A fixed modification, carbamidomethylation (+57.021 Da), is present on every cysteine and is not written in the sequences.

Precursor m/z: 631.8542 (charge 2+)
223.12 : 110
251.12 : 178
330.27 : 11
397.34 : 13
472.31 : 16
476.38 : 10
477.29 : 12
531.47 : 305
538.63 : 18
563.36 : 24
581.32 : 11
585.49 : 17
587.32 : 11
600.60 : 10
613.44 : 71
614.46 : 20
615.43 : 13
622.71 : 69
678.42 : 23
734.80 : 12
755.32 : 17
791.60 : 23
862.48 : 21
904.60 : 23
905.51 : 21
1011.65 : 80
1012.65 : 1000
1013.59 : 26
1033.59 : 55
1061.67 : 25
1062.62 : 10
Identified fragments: 1012.65 is y10, 251.12 is b2, 223.12 is a2, 1013.59 is y10 iso1, 563.36 is y11++, 904.60 is b9-H2O
Proposed sequence: HIPMAIATSSVK[+8.0142] - 60%

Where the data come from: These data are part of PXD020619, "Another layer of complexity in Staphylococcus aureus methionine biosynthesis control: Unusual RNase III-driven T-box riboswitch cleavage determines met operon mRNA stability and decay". The origin of the sample is Staphylococcus aureus subsp. aureus str. Newman. Enzyme used for proteolysis: trypsin. The technique used to fragment the peptides was CID. Fragment tolerance: 0.5 m/z.